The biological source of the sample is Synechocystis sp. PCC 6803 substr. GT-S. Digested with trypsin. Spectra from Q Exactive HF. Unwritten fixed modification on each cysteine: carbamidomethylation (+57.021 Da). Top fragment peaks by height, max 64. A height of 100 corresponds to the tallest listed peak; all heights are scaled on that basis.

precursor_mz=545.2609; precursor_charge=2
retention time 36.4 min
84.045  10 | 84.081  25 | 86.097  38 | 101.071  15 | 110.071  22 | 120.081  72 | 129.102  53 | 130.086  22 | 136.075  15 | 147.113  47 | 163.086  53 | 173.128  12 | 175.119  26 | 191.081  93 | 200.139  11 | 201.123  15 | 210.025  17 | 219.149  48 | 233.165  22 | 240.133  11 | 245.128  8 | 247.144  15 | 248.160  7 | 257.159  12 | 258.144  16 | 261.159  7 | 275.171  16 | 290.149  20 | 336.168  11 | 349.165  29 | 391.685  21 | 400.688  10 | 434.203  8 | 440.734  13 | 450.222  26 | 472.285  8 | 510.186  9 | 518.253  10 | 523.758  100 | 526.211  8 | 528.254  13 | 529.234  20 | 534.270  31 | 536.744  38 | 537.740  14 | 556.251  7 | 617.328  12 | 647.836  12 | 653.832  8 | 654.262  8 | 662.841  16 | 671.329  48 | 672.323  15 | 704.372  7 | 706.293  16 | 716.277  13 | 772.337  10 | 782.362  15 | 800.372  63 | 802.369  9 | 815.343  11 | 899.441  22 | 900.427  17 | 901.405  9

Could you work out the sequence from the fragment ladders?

Charge 2+ and m/z 545.2609 put the neutral mass of the precursor at 1088.507 Da.

y ladder from the C-terminus, baseline water + proton = 19.018:
y1 147.113: +128.095 = K
y2 275.171: +128.058 = Q
y4 534.270: +259.099 = a gap, perhaps C(+57.02) + V, or M + Q
y5 671.329: +137.059 = H
y6 800.372: +129.043 = E
y7 899.441: +99.069 = V
Subtract the last y ion from the whole peptide (MH+): 190.07 = F with the terminal +43.01

b series, read from the N-terminus, starting from a proton (1.007):
b1 191.081: +190.074 = F with the terminal +43.01
b2 290.149: +99.068 = V
b4 556.251: +266.102 = a gap, perhaps E + H
b5 716.277: +160.026 = C(+57.02)
b6 815.343: +99.066 = V
Delta (MH+ - H2O - last b): 256.16 = a gap, perhaps K + Q

The peptide [Carbamyl]-FVEHCVQK is the match, with a theoretical mass of 1088.507 Da.

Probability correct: 90%
Marked peaks:
b1	191.08
Imm-F	120.08
y6	800.37
y1-H2O	129.10
a1	163.09
y5	671.33
y1	147.11
precursor-NH3^2+	536.74
y4	534.27
y7^2+	450.22
Imm-K-NH3	84.08
Imm-H	110.07
y1-NH3	130.09
y7	899.44
y6-H2O^2+	391.69
b2	290.15
y2-NH3	258.14
y2	275.17
Imm-Q	101.07
y6-H2O	782.36
a4	528.25
b5	716.28
y2-H2O	257.16
b6	815.34
y5^2+	336.17
y6^2+	400.69
Imm-E-H2O	84.05
int(VEHC)	526.21
b4	556.25